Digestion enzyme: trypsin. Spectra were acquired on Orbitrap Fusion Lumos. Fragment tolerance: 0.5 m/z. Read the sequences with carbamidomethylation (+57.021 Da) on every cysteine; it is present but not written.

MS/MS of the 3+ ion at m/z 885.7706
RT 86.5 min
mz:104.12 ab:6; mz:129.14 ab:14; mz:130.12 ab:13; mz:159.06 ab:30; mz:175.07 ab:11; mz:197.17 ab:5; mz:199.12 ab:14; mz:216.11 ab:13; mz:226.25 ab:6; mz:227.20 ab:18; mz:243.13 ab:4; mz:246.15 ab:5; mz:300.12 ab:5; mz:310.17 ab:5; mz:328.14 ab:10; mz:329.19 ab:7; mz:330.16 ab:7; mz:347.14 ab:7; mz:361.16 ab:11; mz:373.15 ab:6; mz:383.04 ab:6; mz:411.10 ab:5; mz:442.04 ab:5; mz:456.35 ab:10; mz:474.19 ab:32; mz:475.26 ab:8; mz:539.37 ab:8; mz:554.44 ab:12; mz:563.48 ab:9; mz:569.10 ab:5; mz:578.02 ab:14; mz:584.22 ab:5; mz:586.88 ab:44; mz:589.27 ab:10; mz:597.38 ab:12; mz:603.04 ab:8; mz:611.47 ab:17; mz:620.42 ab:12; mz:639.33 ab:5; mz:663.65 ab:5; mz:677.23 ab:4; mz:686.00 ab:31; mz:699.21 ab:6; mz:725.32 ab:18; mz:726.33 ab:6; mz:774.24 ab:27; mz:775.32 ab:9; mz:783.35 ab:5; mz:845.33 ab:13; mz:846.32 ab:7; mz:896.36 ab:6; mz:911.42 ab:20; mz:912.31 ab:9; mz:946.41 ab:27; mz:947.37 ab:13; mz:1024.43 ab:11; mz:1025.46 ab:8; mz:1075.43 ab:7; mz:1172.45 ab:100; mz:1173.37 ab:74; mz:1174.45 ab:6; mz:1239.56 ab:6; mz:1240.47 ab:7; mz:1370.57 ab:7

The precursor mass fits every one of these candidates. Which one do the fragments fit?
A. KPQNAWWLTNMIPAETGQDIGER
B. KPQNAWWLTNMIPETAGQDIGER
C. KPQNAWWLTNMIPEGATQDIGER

KPQNAWWLTNMIPETAGQDIGER (B). Matched b and y ions by option: 19 for A, 21 for B and 19 for C.

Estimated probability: 99%
Identified fragments: y1 at 175.07, y3 at 361.16, y4 at 474.19, y5 at 589.27, y7 at 774.24, y8 at 845.33, y9 at 946.41, y10 at 1075.43, y11 at 1172.45, y11 2+ at 586.88, b5 at 539.37, b6 at 725.32, b7 at 911.42, b7 2+ at 456.35, b8 at 1024.43, b9 2+ at 563.48, b10 at 1239.56, b10 2+ at 620.42, b11 at 1370.57, b11 2+ at 686.00, y6-H2O at 699.21, imm M at 104.12, imm W at 159.06, y4 iso1 at 475.26, b6 iso1 at 726.33, y7 iso1 at 775.32, b7 iso1 at 912.31, y9 iso1 at 947.37, b8 iso1 at 1025.46, y11 iso1 at 1173.37